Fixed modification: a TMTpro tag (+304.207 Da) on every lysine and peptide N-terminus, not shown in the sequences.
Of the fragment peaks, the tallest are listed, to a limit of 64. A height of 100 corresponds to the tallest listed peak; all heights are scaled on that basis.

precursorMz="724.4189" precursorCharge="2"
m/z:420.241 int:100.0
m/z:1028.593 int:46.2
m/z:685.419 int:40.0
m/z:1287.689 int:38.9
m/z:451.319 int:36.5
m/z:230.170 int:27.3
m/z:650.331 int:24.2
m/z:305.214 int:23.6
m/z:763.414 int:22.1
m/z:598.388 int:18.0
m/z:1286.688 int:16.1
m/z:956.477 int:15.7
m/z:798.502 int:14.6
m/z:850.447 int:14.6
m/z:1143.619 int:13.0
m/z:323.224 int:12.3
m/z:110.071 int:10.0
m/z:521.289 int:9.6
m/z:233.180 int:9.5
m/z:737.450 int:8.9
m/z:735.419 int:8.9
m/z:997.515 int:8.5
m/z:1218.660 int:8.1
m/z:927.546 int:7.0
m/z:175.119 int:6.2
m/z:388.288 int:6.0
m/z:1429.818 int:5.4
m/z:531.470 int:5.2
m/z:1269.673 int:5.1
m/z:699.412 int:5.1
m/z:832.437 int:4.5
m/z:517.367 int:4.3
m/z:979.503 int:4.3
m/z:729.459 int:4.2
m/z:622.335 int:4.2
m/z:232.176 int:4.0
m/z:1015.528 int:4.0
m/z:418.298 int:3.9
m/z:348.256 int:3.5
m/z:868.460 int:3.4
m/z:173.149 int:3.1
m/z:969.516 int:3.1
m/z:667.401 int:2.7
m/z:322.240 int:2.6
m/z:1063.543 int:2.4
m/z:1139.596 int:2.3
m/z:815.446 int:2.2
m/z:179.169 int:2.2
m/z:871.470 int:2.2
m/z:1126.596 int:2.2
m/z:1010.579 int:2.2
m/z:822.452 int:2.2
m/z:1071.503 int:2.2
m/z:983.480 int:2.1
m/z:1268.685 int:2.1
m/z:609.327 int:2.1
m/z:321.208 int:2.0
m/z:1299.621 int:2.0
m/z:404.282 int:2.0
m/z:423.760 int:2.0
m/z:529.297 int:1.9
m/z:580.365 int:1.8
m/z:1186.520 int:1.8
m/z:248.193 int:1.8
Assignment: DTELSFK (confidence 0.75)
Observed mass: 1446.823 Da
Annotated peaks:
m/z:420.241 int:100.0 id:b1+
m/z:1028.593 int:46.2 id:y6+
m/z:685.419 int:40.0 id:y3+
m/z:1287.689 int:38.9 id:unassigned
m/z:451.319 int:36.5 id:y1+
m/z:230.170 int:27.3 id:unassigned
m/z:650.331 int:24.2 id:b3+
m/z:305.214 int:23.6 id:cleaved tag
m/z:763.414 int:22.1 id:b4+
m/z:598.388 int:18.0 id:y2+
m/z:1286.688 int:16.1 id:unassigned
m/z:956.477 int:15.7 id:unassigned
m/z:798.502 int:14.6 id:y4+
m/z:850.447 int:14.6 id:b5+
m/z:1143.619 int:13.0 id:unassigned
m/z:323.224 int:12.3 id:unassigned
m/z:110.071 int:10.0 id:unassigned
m/z:521.289 int:9.6 id:b2+
m/z:233.180 int:9.5 id:unassigned
m/z:737.450 int:8.9 id:unassigned
m/z:735.419 int:8.9 id:a4+
m/z:997.515 int:8.5 id:b6+
m/z:1218.660 int:8.1 id:unassigned
m/z:927.546 int:7.0 id:y5+
m/z:175.119 int:6.2 id:unassigned
m/z:388.288 int:6.0 id:unassigned
m/z:1429.818 int:5.4 id:unassigned
m/z:531.470 int:5.2 id:unassigned
m/z:1269.673 int:5.1 id:unassigned
m/z:699.412 int:5.1 id:unassigned
m/z:832.437 int:4.5 id:b5-H2O+
m/z:517.367 int:4.3 id:unassigned
m/z:979.503 int:4.3 id:b6-H2O+
m/z:729.459 int:4.2 id:unassigned
m/z:622.335 int:4.2 id:a3+
m/z:232.176 int:4.0 id:unassigned
m/z:1015.528 int:4.0 id:unassigned
m/z:418.298 int:3.9 id:unassigned
m/z:348.256 int:3.5 id:unassigned
m/z:868.460 int:3.4 id:unassigned
m/z:173.149 int:3.1 id:unassigned
m/z:969.516 int:3.1 id:a6+
m/z:667.401 int:2.7 id:unassigned
m/z:322.240 int:2.6 id:unassigned
m/z:1063.543 int:2.4 id:unassigned
m/z:1139.596 int:2.3 id:unassigned
m/z:815.446 int:2.2 id:unassigned
m/z:179.169 int:2.2 id:unassigned
m/z:871.470 int:2.2 id:unassigned
m/z:1126.596 int:2.2 id:unassigned
m/z:1010.579 int:2.2 id:y6-H2O+
m/z:822.452 int:2.2 id:a5+
m/z:1071.503 int:2.2 id:unassigned
m/z:983.480 int:2.1 id:unassigned
m/z:1268.685 int:2.1 id:unassigned
m/z:609.327 int:2.1 id:unassigned
m/z:321.208 int:2.0 id:unassigned
m/z:1299.621 int:2.0 id:unassigned
m/z:404.282 int:2.0 id:unassigned
m/z:423.760 int:2.0 id:unassigned
m/z:529.297 int:1.9 id:unassigned
m/z:580.365 int:1.8 id:unassigned
m/z:1186.520 int:1.8 id:unassigned
m/z:248.193 int:1.8 id:unassigned

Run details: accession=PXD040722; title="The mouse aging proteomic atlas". The sample was obtained from Mus musculus. The sample: strain: C57BL/6J; genotype: wild type; mixed in run: ages 6, 15, 24 and 30 months. The proteins were cleaved with trypsin. Instrument of acquisition: Orbitrap Fusion Lumos.